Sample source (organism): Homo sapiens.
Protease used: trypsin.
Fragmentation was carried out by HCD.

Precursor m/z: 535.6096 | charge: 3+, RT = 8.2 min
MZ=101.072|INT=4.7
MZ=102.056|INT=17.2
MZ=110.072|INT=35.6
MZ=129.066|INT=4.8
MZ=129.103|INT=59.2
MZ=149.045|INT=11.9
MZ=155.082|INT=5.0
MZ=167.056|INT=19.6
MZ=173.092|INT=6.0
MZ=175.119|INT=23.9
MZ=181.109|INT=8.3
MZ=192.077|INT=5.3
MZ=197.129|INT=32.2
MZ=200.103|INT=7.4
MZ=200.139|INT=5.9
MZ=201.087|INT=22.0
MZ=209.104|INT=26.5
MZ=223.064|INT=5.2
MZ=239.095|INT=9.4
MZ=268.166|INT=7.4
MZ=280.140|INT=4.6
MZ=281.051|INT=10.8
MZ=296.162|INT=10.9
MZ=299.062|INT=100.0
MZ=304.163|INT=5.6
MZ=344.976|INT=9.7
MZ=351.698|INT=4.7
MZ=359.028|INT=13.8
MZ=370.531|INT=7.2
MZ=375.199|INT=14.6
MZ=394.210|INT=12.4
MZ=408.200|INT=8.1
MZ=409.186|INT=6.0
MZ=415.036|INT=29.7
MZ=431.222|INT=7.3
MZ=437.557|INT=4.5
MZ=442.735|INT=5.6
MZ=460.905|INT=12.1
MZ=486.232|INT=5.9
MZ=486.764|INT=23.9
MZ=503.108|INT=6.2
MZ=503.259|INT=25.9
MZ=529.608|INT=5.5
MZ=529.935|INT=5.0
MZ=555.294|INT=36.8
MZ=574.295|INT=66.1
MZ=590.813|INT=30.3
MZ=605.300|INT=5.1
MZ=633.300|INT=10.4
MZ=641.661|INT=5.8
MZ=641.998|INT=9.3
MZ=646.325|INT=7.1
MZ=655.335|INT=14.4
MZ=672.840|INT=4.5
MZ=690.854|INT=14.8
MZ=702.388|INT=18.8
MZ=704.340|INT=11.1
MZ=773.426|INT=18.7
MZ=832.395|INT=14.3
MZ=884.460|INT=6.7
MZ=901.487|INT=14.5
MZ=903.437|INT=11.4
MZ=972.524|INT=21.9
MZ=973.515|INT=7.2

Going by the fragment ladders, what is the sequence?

Precursor (3+) at m/z 535.6096: neutral mass 1603.807 Da.

y series, read from the C-terminus, beginning at water plus a proton (19.018):
y1 175.119: +156.101 = R
y2 304.163: +129.044 = E
y3 375.199: +71.036 = A
y4 503.259: +128.060 = Q
y5 574.295: +71.036 = A
y6 702.388: +128.093 = K
y7 773.426: +71.038 = A
y8 901.487: +128.061 = Q
y9 972.524: +71.037 = A
Subtracting the last y ion from MH+: 632.29 = a stretch of undetermined residues

b series read N-terminus first; origin at a proton (1.007):
b? 296.162: +295.155 = a stretch of undetermined residues
b? 633.300: +337.138 = a stretch of undetermined residues
b? 704.340: +71.040 = A
b? 832.395: +128.055 = Q
b? 903.437: +71.042 = A

Result: {295.155}{337.138}AQAKAQAER, incomplete where a mass is shown.

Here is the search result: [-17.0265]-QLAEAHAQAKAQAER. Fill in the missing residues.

[-17.0265]-QLA accounts for the 295.155 gap (calc. 295.153).
EAH accounts for the 337.138 gap (calc. 337.139).
Whole peptide: calculated 1603.807 Da, measured 1603.807.

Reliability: high
Fragment annotation:
immonium Q	101.072
immonium E	102.056
immonium H	110.072
AE-CO internal	173.092
y1	175.119
AH-CO internal	181.109
a2	197.129
AQ internal	200.103
AK internal	200.139
AE internal	201.087
AH internal	209.104
a3	268.166
AHA internal	280.140
b3	296.162
y2	304.163
y6++	351.698
y3	375.199
AHAQ internal	408.200
AEAH internal	409.186
y8-NH3++	442.735
y13+++	460.905
y4-NH3	486.232
y9++	486.764
y4	503.259
precursor-H2O+++	529.608
precursor-NH3+++	529.935
y10++	555.294
y5	574.295
y11++	590.813
b6	633.300
y12-H2O++	646.325
y12++	655.335
y13++	690.854
y6	702.388
b7	704.340
y7	773.426
b8	832.395
y8-NH3	884.460
y8	901.487
b9	903.437
y9	972.524